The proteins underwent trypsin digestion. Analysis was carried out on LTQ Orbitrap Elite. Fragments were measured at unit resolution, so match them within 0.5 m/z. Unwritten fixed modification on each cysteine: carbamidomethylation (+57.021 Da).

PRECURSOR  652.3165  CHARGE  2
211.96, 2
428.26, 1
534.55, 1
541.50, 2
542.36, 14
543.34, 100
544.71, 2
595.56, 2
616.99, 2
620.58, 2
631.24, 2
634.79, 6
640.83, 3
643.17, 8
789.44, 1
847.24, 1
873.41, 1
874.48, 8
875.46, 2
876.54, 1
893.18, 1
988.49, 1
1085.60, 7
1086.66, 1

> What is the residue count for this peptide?
A total of 11 residues.

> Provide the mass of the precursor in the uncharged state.
Using (m/z − 1.00728) × 2, the mass is 1302.618 Da.

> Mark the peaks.
y(3) at 428.26; y(4) at 543.34; y(10)^2 at 616.99; y(7) at 874.48; y(7) M+1 at 875.46; y(9) at 1085.60; y(9) M+1 at 1086.66

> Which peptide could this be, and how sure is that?
AFPNPYADYNK[+4.0251] (confidence 99%)